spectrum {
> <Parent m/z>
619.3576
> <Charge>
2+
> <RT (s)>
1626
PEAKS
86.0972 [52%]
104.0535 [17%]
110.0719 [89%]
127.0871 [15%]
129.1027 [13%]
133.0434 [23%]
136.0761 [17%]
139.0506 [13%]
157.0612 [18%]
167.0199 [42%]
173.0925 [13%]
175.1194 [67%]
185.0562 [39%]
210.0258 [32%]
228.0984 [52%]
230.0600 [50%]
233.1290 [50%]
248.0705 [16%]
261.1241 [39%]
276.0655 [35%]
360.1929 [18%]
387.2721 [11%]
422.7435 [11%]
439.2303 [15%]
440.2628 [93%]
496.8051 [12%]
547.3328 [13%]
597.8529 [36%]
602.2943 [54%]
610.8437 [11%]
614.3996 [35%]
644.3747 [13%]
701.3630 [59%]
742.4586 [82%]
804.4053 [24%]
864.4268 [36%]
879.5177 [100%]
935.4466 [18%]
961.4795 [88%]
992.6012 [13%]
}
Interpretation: [+43.0058]-TTIHQNLVIR (strong, 85%)
Mods: carbamylation on the N-terminus
Calculated monoisotopic mass: 1236.6939 Da
Error: +5.5 ppm
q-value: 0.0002
From protein: Putative Sulfite reductase, contains SirA-like domain (NITINOP_1273, A0A0S4KSR1)
Protein positions: 383-392
Stretches of unproven order: N6-L7, V8-I9
Matched peaks: 86.0972 (immonium L/I), 110.0719 (immonium H), 175.1194 (y1), 228.0984 (b2-H2O), 387.2721 (y3), 440.2628 (y7^2+), 496.8051 (y8^2+), 547.3328 (y9^2+), 610.8437 (p-NH3^2+), 614.3996 (y5), 742.4586 (y6), 879.5177 (y7), 992.6012 (y8)

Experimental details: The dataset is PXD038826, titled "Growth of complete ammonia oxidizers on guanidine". Sample from Candidatus Nitrospira inopinata. The protease here was trypsin. Instrument: Q Exactive HF; fragmentation: HCD.